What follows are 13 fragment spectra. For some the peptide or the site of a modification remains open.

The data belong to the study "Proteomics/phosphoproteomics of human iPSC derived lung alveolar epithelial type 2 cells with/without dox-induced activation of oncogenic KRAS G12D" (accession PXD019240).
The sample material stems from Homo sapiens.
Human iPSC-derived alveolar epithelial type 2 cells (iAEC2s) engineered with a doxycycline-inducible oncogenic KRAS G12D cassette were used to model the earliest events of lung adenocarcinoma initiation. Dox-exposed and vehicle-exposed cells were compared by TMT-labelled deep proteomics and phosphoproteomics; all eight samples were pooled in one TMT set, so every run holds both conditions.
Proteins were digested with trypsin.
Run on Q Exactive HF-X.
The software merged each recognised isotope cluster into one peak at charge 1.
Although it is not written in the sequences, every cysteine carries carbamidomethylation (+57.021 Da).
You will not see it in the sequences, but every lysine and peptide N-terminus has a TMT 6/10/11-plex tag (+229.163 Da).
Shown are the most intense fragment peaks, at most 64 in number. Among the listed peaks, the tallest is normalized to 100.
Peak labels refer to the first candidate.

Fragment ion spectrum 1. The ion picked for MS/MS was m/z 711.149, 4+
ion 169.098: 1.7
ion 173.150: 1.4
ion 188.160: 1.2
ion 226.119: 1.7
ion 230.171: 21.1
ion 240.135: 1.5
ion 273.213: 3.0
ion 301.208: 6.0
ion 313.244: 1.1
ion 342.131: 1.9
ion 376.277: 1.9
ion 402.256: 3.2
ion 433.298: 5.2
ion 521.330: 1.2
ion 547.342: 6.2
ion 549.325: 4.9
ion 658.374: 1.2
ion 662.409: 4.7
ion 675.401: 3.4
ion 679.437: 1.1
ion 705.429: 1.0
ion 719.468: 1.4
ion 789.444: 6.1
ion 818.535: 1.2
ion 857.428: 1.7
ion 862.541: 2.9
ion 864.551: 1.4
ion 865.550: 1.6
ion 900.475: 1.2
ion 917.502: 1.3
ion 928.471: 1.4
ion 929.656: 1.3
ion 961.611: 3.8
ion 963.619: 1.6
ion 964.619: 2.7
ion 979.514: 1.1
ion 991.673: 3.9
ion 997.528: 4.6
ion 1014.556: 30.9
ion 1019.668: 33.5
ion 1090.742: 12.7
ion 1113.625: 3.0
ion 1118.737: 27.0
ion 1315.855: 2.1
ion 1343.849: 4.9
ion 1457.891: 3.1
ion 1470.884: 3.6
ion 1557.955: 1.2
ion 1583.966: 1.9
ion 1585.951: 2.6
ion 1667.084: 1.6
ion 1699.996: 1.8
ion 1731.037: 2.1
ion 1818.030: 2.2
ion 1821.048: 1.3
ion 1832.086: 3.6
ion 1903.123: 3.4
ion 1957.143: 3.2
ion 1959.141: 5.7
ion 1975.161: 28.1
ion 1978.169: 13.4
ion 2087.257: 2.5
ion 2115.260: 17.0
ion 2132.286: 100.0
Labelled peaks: -
Candidate: no peptide assigned

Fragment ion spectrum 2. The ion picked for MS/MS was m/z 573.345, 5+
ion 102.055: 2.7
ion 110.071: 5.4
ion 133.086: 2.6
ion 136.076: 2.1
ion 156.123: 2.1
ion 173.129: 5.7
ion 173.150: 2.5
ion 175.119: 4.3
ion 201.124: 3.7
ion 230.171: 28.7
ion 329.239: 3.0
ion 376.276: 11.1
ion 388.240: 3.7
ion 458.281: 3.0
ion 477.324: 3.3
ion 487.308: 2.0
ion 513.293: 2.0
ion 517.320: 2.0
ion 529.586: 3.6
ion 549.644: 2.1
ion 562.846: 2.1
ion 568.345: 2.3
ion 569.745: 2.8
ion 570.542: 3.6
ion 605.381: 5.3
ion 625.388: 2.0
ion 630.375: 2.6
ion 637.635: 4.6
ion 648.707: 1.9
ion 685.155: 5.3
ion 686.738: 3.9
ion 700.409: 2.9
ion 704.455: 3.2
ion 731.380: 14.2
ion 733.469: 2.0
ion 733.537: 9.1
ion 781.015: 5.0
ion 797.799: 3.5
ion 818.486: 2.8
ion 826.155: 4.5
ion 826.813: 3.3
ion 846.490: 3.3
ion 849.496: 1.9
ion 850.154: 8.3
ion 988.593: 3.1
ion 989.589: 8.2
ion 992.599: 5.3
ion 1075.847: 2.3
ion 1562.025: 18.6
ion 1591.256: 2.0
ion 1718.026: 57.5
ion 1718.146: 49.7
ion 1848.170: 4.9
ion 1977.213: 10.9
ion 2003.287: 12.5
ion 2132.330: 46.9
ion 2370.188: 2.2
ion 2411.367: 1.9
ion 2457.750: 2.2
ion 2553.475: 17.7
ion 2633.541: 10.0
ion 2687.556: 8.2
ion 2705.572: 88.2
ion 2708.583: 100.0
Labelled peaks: -
Candidate: none found

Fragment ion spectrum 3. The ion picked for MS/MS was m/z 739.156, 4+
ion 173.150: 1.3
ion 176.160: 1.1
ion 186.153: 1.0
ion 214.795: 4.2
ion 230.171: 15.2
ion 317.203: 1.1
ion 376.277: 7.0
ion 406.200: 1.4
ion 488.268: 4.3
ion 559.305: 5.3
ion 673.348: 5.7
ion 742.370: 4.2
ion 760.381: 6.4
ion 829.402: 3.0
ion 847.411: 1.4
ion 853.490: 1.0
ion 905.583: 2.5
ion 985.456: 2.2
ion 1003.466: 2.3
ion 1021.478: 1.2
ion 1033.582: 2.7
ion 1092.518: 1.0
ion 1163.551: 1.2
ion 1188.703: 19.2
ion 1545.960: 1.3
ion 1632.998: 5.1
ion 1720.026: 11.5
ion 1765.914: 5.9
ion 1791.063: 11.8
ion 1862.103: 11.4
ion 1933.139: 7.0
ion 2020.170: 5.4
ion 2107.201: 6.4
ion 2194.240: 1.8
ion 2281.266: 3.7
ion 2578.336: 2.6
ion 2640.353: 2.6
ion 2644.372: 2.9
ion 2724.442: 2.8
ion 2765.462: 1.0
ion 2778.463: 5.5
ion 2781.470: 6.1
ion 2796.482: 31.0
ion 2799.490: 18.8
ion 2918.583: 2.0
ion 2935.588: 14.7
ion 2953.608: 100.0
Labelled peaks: 230.171 tag ion, 317.203 b1+, 376.277 y1+, 488.268 b3+, 559.305 b4+, 673.348 b5+, 742.370 b6-H2O+, 760.381 b6+, 829.402 b7-H2O+, 847.411 b7+, 905.583 y4+, 1003.466 b9-H2O+, 1021.478 b9+, 1092.518 b10+, 1163.551 b11+, 1188.703 y7+, 1545.960 y8+, 1632.998 y9+, 1720.026 y10+, 1765.914 b15+, 1791.063 y11+, 1862.103 y12+, 1933.139 y13+, 2020.170 y14+, 2107.201 y15+, 2194.240 y16+, 2281.266 y17+, 2578.336 b21+, 2953.608 prec+
Candidate: SGNANSSSSAAASSKPGEKGDK (99%)
Calculated monoisotopic mass: 2952.5924 Da
Residues the ladder does not order: G2-N3, P16-E18, K19-D21

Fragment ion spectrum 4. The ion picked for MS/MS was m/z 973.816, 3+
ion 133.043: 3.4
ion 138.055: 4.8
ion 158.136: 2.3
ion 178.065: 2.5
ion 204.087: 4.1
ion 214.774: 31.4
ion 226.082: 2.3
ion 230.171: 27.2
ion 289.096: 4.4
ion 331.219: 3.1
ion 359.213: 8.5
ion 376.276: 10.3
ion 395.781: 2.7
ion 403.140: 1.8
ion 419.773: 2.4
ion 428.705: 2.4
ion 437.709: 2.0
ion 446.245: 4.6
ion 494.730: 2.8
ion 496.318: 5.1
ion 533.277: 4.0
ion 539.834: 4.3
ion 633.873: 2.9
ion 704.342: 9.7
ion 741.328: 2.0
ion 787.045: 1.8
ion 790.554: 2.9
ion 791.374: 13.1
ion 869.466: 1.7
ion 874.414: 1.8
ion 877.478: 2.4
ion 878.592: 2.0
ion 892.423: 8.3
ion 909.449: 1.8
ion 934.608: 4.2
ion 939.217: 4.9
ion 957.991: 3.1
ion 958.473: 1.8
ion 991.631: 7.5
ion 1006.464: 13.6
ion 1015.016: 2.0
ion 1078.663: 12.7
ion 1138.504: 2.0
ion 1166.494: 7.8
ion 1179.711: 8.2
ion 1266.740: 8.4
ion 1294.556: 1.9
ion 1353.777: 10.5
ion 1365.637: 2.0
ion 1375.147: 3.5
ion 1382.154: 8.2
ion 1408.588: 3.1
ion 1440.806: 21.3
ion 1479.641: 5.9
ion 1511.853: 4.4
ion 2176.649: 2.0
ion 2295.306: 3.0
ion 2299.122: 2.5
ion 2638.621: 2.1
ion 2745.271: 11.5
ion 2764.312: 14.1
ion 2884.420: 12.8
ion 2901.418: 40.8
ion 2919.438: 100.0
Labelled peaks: 133.043 immonium C(cam), 230.171 tag ion, 331.219 a1+, 359.213 b1+, 376.276 y1+, 395.781 y3++, 403.140 internal NCQ, 446.245 b2+, 496.318 y6++, 533.277 b3+, 539.834 y7++, 633.873 y9++, 704.342 b5+, 790.554 y3+, 791.374 b6+, 874.414 b7-H2O+, 877.478 y14++, 892.423 b7+, 934.608 y5+, 991.631 y6+, 1006.464 b8+, 1078.663 y7+, 1138.504 a9+, 1166.494 b9+, 1179.711 y8+, 1266.740 y9+, 1294.556 b10+, 1353.777 y10+, 1408.588 b11+, 1440.806 y11+, 1479.641 b12+, 1511.853 y12+, 2919.438 prec+
Candidate: ESSGNSTNCQNASSSTSGGSGKK (99%)
Calculated monoisotopic mass: 2918.4244 Da
Residues the ladder does not order: G4-N5, G19-S20, G21-K22

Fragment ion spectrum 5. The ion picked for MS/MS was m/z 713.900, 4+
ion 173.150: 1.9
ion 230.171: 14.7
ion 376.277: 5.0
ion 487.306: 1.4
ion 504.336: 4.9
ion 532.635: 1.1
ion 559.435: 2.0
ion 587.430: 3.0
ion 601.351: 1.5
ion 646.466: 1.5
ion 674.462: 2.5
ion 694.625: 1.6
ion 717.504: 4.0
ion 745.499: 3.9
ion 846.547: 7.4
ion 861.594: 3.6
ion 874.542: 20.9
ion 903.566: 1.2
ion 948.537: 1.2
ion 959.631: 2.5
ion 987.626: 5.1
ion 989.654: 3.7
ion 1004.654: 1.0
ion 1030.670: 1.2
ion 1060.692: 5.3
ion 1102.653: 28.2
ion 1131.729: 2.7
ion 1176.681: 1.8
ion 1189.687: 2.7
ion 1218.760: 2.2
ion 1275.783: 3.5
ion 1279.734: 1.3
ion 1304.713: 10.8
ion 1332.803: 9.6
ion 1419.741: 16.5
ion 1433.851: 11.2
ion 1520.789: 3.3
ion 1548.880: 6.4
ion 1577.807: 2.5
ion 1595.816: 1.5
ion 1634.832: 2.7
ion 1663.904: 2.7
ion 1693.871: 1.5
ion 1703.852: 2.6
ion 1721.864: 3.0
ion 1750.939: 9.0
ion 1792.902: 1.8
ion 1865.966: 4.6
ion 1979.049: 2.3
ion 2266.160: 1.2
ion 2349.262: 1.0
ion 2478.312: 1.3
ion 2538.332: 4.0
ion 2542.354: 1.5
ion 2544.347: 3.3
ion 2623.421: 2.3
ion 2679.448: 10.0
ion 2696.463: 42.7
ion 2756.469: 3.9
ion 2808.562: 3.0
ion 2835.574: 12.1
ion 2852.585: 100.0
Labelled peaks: 230.171 tag ion, 376.277 y1+, 487.306 y2-NH3+, 504.336 y2+, 559.435 a1+, 587.430 b1+, 646.466 a2+, 674.462 b2+, 717.504 a3+, 745.499 b3+, 846.547 a4+, 861.594 y3+, 874.542 b4+, 959.631 a5+, 987.626 b5+, 989.654 y4+, 1060.692 y5+, 1102.653 b6+, 1131.729 y6+, 1189.687 b7+, 1218.760 y7+, 1275.783 y8+, 1304.713 b8+, 1332.803 y9+, 1419.741 b9+, 1433.851 y10+, 1520.789 b10+, 1548.880 y11+, 1577.807 b11+, 1634.832 b12+, 1663.904 y12+, 1693.871 a13+, 1703.852 b13-H2O+, 1721.864 b13+, 1750.939 y13+, 1792.902 b14+, 1865.966 y14+, 1979.049 y15+, 2266.160 y18+, 2349.262 b17+, 2852.585 prec+
Candidate: KSAEIDSDDTGGSAAQKQK (99%)
Calculated monoisotopic mass: 2851.5699 Da
Residues the ladder does not order: none

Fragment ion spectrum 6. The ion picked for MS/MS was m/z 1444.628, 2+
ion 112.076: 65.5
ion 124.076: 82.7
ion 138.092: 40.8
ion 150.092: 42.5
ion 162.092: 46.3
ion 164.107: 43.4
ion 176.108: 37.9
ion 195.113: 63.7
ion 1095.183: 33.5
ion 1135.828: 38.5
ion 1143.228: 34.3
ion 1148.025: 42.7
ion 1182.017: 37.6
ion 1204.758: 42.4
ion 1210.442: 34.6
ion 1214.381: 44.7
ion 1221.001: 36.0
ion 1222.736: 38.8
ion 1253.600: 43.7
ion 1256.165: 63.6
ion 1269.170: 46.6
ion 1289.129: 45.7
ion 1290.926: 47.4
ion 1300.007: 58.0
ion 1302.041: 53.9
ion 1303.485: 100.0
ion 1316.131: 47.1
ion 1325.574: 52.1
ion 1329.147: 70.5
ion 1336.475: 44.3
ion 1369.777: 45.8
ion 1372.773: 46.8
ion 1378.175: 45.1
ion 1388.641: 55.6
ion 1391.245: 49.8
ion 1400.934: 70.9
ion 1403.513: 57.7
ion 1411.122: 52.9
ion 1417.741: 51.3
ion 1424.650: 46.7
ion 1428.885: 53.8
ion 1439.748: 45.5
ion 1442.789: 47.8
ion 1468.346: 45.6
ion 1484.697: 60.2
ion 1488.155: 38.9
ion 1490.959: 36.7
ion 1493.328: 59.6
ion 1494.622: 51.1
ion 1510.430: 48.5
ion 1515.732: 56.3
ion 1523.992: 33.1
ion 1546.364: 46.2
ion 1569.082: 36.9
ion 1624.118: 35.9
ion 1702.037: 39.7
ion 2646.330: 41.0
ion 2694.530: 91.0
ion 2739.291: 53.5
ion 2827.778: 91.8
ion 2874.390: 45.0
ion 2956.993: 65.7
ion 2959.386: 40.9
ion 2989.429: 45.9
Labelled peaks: -
Candidate: unassigned

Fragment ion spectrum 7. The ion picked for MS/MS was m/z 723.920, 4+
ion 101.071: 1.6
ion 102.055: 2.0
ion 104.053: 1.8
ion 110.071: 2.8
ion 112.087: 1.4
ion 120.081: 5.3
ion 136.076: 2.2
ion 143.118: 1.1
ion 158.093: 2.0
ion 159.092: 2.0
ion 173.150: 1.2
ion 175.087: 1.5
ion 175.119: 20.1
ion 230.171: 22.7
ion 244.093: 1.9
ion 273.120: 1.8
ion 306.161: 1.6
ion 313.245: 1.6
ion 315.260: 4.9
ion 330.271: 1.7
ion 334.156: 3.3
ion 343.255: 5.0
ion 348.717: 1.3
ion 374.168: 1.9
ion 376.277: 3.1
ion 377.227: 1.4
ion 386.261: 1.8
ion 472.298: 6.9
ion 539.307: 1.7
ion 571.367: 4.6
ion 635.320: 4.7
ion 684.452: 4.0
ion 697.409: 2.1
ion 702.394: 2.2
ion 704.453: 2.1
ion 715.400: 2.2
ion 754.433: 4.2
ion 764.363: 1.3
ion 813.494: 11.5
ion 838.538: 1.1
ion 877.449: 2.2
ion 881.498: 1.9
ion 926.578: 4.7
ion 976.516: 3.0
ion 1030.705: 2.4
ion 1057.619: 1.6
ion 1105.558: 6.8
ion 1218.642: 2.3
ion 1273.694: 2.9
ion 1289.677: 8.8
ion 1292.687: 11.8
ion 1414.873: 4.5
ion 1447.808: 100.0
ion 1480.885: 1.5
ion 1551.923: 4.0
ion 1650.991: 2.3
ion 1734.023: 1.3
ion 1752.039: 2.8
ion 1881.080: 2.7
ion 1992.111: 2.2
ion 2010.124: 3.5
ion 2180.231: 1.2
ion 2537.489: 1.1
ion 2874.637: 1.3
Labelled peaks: -
Candidate: no confident match

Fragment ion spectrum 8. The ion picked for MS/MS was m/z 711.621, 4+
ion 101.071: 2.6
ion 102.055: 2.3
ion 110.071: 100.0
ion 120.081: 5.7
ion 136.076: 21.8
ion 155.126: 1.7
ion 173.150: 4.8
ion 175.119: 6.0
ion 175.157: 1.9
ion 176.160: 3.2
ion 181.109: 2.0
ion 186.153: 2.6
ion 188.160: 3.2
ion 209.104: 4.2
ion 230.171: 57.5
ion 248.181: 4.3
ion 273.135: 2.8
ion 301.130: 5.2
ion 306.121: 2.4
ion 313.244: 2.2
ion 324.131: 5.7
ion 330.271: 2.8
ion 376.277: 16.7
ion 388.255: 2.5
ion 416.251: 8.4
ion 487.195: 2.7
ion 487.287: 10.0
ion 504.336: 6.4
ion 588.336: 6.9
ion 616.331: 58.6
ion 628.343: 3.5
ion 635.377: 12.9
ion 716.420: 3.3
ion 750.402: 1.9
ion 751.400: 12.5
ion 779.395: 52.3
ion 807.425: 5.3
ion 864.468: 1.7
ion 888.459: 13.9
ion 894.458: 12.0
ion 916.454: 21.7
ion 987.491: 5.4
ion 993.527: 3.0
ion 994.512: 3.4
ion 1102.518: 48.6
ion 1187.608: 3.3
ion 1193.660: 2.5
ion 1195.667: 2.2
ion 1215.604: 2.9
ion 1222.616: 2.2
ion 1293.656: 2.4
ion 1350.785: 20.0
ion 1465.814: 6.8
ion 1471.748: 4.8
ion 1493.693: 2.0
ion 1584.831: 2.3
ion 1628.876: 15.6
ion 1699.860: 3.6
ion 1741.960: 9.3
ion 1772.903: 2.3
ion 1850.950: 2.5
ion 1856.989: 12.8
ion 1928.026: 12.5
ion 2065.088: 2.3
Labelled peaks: 101.071 immonium Q, 102.055 immonium E, 110.071 immonium H, 136.076 immonium Y, 181.109 internal HA-CO, 209.104 internal HA, 230.171 tag ion, 273.135 internal YH-CO, 301.130 internal YH, 324.131 internal HAD, 376.277 y1+, 388.255 a1+, 416.251 b1+, 487.195 internal YHAD, 487.287 b2+, 504.336 y2+, 588.336 a3+, 616.331 b3+, 635.377 y3+, 750.402 y4+, 751.400 a4+, 779.395 b4+, 807.425 y5+, 888.459 a5+, 894.458 y6+, 916.454 b5+, 987.491 b6+, 993.527 y7+, 1102.518 b7+, 1187.608 a8+, 1215.604 b8+, 1350.785 y8+, 1465.814 y9+, 1493.693 b10+, 1628.876 y10+, 1741.960 y11+, 1850.950 b11+, 1856.989 y12+, 1928.026 y13+, 2065.088 y14+
Candidate: WAEYHADIYDKVSGDMQK (99%)
Calculated monoisotopic mass: 2842.4569 Da
Residues the ladder does not order: none

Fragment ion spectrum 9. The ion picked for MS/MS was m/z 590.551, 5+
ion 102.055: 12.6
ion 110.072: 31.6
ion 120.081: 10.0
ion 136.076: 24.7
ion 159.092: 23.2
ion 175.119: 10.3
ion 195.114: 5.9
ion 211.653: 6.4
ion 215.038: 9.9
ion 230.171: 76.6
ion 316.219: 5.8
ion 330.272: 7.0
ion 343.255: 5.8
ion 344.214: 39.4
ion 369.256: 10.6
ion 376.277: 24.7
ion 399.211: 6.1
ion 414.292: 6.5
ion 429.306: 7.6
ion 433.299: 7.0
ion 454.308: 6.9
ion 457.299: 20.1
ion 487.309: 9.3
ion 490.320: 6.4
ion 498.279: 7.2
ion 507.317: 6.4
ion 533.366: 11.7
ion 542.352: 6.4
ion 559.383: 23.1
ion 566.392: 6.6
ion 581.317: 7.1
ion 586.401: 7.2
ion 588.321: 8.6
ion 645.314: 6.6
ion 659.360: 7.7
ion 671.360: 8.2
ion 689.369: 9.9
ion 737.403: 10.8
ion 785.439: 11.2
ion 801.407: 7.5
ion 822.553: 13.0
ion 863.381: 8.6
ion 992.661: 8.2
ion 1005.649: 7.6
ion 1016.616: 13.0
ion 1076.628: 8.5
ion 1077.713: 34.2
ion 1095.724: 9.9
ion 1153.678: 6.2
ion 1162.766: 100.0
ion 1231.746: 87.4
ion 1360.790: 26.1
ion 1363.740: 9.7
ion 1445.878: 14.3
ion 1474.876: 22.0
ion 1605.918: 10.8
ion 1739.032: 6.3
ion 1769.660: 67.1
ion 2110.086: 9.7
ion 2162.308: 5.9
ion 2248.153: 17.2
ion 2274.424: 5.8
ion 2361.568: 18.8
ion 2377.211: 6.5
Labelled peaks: 102.055 immonium E, 230.171 tag ion, 376.277 y1+, 433.299 y2+, 588.321 b4+, 671.360 b5-H2O+, 689.369 b5+, 1005.649 y5+, 1231.746 y7+, 1360.790 b10+, 1474.876 prec++
Candidate: SAAETVTKGGIMLPEKSQGK (90%)
Calculated monoisotopic mass: 2947.7188 Da
Residues the ladder does not order: S1-E4, V6-G10, I11-L13, P14-E15, K16-Q18

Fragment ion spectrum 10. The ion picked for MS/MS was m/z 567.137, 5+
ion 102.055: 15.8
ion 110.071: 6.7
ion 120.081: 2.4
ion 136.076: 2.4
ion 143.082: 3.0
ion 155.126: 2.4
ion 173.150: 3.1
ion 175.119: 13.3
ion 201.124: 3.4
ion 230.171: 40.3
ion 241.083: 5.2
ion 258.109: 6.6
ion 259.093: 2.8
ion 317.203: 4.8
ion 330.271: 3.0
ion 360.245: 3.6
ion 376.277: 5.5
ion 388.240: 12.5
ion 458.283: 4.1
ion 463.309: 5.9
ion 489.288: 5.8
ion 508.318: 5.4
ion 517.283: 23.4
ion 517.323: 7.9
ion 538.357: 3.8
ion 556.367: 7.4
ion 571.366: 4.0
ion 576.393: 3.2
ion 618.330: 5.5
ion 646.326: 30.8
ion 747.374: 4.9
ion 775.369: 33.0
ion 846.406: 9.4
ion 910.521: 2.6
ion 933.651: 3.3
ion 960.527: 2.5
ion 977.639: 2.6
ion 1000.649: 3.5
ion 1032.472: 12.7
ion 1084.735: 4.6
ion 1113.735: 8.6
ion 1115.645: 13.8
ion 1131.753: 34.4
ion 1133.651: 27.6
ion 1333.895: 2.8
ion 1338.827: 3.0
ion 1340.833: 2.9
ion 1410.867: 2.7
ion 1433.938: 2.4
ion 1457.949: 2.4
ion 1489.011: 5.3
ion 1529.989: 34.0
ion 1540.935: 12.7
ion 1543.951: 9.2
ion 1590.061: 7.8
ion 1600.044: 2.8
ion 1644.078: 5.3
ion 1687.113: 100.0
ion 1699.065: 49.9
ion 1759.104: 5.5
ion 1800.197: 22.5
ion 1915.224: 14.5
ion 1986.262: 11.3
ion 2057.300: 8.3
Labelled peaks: 102.055 immonium E, 143.082 internal AA, 201.124 internal IS, 230.171 tag ion, 241.083 internal EE-H2O, 258.109 internal AAD, 259.093 internal EE, 317.203 b1+, 360.245 a2+, 376.277 y1+, 388.240 b2+, 463.309 y2+, 489.288 a3+, 517.283 b3+, 538.357 internal PTK-H2O, 556.367 internal PTK, 576.393 y3+, 618.330 a4+, 646.326 b4+, 747.374 a5+, 775.369 b5+, 846.406 b6+, 933.651 y4+, 1032.472 b8+, 1113.735 y6-H2O+, 1131.753 y6+, 1489.011 y7+, 1590.061 y8+, 1687.113 y9+, 1800.197 y10+, 1915.224 y11+, 1986.262 y12+, 2057.300 y13+
Candidate: SAEEEAADLPTKPTKISK (99%)
Calculated monoisotopic mass: 2830.6463 Da
Residues the ladder does not order: P13-T14

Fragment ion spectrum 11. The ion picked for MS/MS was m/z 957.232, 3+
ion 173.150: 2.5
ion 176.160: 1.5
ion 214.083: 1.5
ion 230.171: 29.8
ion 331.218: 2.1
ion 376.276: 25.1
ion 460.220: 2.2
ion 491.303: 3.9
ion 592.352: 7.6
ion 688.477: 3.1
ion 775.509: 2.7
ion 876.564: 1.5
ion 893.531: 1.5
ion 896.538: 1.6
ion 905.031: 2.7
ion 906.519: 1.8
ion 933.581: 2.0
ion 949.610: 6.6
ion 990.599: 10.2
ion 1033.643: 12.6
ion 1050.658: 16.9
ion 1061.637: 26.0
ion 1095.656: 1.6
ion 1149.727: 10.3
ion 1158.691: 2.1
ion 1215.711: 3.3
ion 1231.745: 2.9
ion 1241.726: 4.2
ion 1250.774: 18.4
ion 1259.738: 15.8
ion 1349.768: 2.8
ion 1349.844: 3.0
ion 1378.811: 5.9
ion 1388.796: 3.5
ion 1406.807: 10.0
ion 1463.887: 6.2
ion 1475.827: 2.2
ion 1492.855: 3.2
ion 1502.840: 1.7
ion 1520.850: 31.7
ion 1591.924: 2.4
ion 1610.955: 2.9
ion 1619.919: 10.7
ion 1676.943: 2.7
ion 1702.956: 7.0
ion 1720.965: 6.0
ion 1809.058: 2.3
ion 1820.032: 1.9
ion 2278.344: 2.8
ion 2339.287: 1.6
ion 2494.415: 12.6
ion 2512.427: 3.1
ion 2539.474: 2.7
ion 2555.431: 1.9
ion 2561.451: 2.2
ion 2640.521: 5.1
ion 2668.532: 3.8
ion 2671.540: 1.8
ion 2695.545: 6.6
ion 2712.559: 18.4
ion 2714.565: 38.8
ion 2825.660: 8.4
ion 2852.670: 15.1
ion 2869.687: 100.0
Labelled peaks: 230.171 tag ion, 331.218 b1+, 376.276 y1+, 460.220 internal PTFN, 491.303 y2+, 592.352 y3+, 688.477 b2+, 775.509 b3+, 876.564 b4+, 905.031 y12++, 933.581 b5+, 949.610 y4+, 990.599 b6+, 1033.643 a7+, 1050.658 y5+, 1061.637 b7+, 1149.727 y6+, 1158.691 b8+, 1231.745 a9+, 1241.726 b9-H2O+, 1250.774 y7+, 1259.738 b9+, 1349.844 y8+, 1378.811 a10+, 1388.796 b10-H2O+, 1406.807 b10+, 1463.887 y9+, 1492.855 a11+, 1502.840 b11-H2O+, 1520.850 b11+, 1591.924 a12+, 1610.955 y10+, 1619.919 b12+, 1702.956 b13-H2O+, 1720.965 b13+, 1809.058 y12+, 1820.032 b14+, 2278.344 b16+, 2494.415 b18+, 2539.474 y18+, 2869.687 prec+
Candidate: TKSTGGAPTFNVTVTKTDK (99%)
Calculated monoisotopic mass: 2868.6732 Da
Residues the ladder does not order: none

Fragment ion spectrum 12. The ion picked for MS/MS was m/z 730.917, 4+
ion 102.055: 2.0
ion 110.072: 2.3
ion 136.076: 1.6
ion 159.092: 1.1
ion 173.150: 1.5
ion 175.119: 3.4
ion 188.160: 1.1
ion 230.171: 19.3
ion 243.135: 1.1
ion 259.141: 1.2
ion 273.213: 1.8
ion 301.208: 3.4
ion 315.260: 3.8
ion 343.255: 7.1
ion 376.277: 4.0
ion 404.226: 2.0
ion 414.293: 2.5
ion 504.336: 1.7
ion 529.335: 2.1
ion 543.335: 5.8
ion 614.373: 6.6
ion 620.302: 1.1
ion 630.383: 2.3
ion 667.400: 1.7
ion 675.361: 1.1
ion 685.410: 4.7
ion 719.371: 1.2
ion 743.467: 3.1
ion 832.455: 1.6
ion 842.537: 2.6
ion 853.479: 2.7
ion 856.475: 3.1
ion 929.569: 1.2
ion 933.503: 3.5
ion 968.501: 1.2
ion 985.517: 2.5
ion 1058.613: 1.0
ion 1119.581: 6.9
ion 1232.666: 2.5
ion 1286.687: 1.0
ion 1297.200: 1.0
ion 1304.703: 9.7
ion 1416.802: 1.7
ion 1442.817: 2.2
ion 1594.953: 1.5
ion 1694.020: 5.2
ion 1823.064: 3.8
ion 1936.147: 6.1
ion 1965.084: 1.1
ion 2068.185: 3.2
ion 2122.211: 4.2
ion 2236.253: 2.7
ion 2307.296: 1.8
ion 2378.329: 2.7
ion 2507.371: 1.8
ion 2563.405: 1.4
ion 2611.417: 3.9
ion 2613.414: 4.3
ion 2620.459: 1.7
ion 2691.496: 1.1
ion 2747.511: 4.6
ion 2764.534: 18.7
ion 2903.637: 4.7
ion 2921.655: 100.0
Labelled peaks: 102.055 immonium E, 136.076 immonium Y, 159.092 immonium W, 230.171 tag ion, 273.213 a1+, 301.208 b1+, 376.277 y1+, 414.293 b2+, 504.336 y2+, 543.335 b3+, 614.373 b4+, 667.400 y3+, 685.410 b5+, 853.479 y4+, 856.475 b7+, 968.501 y5+, 985.517 b8+, 1594.953 y8+, 1694.020 y9+, 1823.064 y10+, 1936.147 y11+, 2068.185 b15+, 2122.211 y13+, 2236.253 y14+, 2307.296 y15+, 2378.329 y16+, 2507.371 y17+, 2620.459 y18+
Candidate: ALEAANGELEVKIRDWYQK (99%)
Calculated monoisotopic mass: 2919.6427 Da
Residues the ladder does not order: K12-R14

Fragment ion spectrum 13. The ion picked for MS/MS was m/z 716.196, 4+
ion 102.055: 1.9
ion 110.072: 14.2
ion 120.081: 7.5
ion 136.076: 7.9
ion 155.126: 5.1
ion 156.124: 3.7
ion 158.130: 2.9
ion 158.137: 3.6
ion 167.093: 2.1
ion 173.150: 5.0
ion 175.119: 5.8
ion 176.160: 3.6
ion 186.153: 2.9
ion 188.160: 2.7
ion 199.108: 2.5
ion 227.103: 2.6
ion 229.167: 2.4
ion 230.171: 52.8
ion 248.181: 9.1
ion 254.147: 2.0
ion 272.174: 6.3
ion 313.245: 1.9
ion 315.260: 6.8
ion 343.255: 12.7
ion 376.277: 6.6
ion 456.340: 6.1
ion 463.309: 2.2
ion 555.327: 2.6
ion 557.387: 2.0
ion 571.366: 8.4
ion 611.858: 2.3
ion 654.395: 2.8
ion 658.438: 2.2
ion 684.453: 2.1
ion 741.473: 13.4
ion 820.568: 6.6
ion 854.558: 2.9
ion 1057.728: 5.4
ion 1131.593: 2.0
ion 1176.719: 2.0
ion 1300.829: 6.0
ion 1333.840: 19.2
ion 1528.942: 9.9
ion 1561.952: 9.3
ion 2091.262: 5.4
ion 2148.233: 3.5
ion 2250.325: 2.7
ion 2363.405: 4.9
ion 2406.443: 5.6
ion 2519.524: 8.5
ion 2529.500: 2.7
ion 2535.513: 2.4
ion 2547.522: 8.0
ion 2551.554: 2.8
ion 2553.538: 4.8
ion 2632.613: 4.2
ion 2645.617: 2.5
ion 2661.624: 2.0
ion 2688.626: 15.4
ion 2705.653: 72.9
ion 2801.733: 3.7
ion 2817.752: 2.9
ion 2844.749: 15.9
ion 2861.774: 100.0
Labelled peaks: 102.055 immonium E, 120.081 immonium F, 175.119 y1+, 230.171 tag ion, 272.174 y2+, 315.260 a1+, 343.255 b1+, 456.340 b2+, 557.387 b3+, 658.438 b4+, 1057.728 y5+, 1300.829 b8+, 1333.840 y7+, 1528.942 b10+, 1561.952 y9+, 2091.262 y12+, 2406.443 y15+, 2519.524 y16+, 2861.774 prec+
Candidate: LLTTIGKDLDFEKAKPR (99%)
Calculated monoisotopic mass: 2860.7561 Da
Residues the ladder does not order: G6-D8, L9-D10, F11-E12, K13-K15